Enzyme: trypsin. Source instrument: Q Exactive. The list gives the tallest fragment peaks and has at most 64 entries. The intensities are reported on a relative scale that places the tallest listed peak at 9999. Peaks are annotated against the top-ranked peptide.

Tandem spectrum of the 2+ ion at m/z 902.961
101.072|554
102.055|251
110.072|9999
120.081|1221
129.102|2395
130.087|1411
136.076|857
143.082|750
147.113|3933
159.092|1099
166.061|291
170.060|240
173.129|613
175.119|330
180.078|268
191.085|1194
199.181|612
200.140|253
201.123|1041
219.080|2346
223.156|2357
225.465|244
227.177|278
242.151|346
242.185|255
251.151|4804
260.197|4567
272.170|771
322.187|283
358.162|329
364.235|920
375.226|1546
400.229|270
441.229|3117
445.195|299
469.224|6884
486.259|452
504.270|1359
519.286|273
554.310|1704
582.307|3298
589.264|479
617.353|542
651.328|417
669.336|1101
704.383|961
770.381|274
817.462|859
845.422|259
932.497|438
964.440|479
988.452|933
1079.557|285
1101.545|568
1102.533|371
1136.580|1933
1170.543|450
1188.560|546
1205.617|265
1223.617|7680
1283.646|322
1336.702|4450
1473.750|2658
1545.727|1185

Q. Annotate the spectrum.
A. [(102.06, "immonium E"), (110.07, "immonium H"), (120.08, "immonium F"), (129.10, "y1-H2O"), (130.09, "y1-NH3"), (147.11, "y1"), (173.13, "int. LS-CO"), (191.09, "a2"), (201.12, "int. LS"), (219.08, "b2"), (223.16, "int. LH-CO"), (242.19, "y2-H2O"), (251.15, "int. LH"), (260.20, "y2"), (358.16, "int. IED"), (364.24, "int. LHL"), (375.23, "y3"), (441.23, "a4"), (445.20, "int. SIED"), (469.22, "b4"), (486.26, "y4-H2O"), (504.27, "y4"), (554.31, "a5"), (582.31, "b5"), (617.35, "y5"), (651.33, "b12++"), (669.34, "b6"), (704.38, "y6"), (817.46, "y7"), (932.50, "y8"), (988.45, "b9"), (1079.56, "y9"), (1101.55, "b10"), (1136.58, "y10"), (1170.54, "b11-H2O"), (1188.56, "b11"), (1205.62, "y11-H2O"), (1223.62, "y11"), (1283.65, "b12-H2O"), (1336.70, "y12"), (1473.75, "y13"), (1545.73, "b14")]

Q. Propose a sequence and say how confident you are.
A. SMLHLSGFDLSIEDLK, 99%